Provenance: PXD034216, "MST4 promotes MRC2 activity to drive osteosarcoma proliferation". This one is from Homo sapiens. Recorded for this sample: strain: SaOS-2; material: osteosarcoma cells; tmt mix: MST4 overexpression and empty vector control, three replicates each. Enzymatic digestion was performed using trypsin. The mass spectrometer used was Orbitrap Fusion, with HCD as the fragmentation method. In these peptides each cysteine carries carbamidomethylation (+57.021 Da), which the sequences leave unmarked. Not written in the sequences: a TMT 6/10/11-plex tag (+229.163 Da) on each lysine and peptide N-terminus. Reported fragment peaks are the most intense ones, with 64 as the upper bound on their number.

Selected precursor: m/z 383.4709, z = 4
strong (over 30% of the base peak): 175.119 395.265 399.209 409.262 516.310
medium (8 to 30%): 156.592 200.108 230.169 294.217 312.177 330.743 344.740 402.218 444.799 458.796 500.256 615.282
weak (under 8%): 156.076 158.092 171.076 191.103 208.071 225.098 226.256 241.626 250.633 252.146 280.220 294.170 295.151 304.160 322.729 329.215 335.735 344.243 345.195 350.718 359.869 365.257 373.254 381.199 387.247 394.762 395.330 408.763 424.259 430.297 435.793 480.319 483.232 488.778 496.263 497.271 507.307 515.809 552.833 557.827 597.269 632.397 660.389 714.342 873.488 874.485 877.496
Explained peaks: y1 = 175.119, y2 = 312.177, y2²⁺ = 156.592, y3 = 399.209, y3²⁺ = 200.108, y4 = 500.256, y4²⁺ = 250.633, y5 = 615.282, b1²⁺ = 294.217, b2²⁺ = 344.740, b3²⁺ = 409.262, b4²⁺ = 458.796, b5²⁺ = 516.310, y1-NH3 = 158.092, y2-NH3 = 295.151, y3-H2O = 381.199, y3-H2O²⁺ = 191.103, y4-NH3 = 483.232, y4-H2O²⁺ = 241.626, y5-H2O = 597.269, b2-H2O²⁺ = 335.735, b5-H2O²⁺ = 507.307, b6-H2O²⁺ = 557.827, internal SH = 225.098, intact tag = 230.169
Sequence: KTEVDTSHR
Est. probability: 0.99
Formula: C59[13C]8H113N17[15N]2O21
Share of listed intensity explained: 66%
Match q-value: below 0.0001
Neutral mass: 1529.854 Da
Order not shown by the fragments: none